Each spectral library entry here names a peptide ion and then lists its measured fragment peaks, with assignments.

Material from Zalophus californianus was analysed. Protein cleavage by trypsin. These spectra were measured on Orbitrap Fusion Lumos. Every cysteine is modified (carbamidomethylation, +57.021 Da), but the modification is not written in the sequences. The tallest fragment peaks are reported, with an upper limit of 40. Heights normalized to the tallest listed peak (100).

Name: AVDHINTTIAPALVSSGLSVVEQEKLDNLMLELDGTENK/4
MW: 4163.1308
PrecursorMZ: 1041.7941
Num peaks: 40
169.098 24 AP internal
240.135 13 APA internal
261.157 12 y(2)
282.183 27 IAP internal
381.252 8 PALV internal
417.711 6 b(8)-18^2
423.201 9 b(4)
474.253 8 b(9)-18^2
518.777 14 b(10)^2
536.285 14 b(5)
548.270 35 y(5)
567.305 18 b(11)^2
602.823 18 b(12)^2
650.334 10 b(6)
659.364 11 b(13)^2
663.298 20 y(6)
751.379 11 b(7)
776.382 23 y(7)
816.407 9
834.414 22 b(8)-18
852.424 22 b(8)
887.420 6 y(8)-18
905.425 25 y(8)
947.497 27 b(9)-18
965.509 38 b(9)
1018.515 36 y(9)
1036.546 100 b(10)
1109.553 7 y(19)^2
1149.549 23 y(10)
1202.602 10 y(21)^2
1204.634 34 b(12)
1262.633 6 y(11)
1287.654 10 y(23)^2
1317.719 15 b(13)
1331.172 7 y(24)^2
1374.690 20 y(25)^2
1416.777 6
1424.224 8 y(26)^2
1491.703 11 y(13)
1604.785 10 y(14)
Assignment confidence: secure

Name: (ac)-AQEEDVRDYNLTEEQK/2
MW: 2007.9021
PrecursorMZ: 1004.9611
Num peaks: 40
231.097 27 TE internal
239.150 23
240.097 16 QE-18 internal
240.134 19
241.081 31
242.113 39 b(2)
257.161 45 y(2)-18
258.109 30 QE internal
258.145 93 y(2)-17
275.172 45 y(2)
369.178 24
371.156 28 b(3)
386.204 60 y(3)-18
404.213 23 y(3)
533.256 19 y(4)
615.221 18 b(5)
634.309 37 y(5)
697.847 35 y(11)^2
870.397 22 b(7)
972.430 16
985.425 44 b(8)
987.452 21
996.443 21 p-17^2
1092.525 16
1120.505 21
1148.498 28 b(9)
1262.527 100 b(10)
1264.513 18
1347.609 62 a(11)
1375.604 48 b(11)
1432.644 16
1448.647 27
1476.661 34 b(12)
1577.694 24
1578.689 25
1605.703 66 b(13)
1706.741 41 a(14)
1734.740 60 b(14)
1835.822 21
1862.820 23 b(15)
Assignment confidence: secure

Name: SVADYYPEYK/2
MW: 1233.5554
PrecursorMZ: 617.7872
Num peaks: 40
114.092 5
120.081 2
129.103 6 y(1)-18
130.087 3 y(1)-17
136.076 17 immonium Y
147.113 6 y(1)
159.113 100 a(2)
175.120 3
185.166 15
187.072 2 AD internal
187.109 31 b(2)
199.109 2 PE-28 internal
201.124 2
213.161 5
225.099 2
227.104 11 PE internal
251.104 2
258.146 4 b(3)
292.167 3 y(2)-18
299.141 3
310.178 20 y(2)
350.137 9 ADY internal
390.168 11 YPE internal
421.211 2 y(3)-18
439.220 2 y(3)
450.204 2
485.206 2
513.201 2 ADYY internal
518.260 2 y(4)-18
536.275 66 y(4)
578.263 2
692.349 2
699.338 14 y(5)
763.386 3
862.402 12 y(6)
892.429 3
977.428 12 y(7)
1020.471 2
1021.472 9
1048.466 28 y(8)
Assignment confidence: secure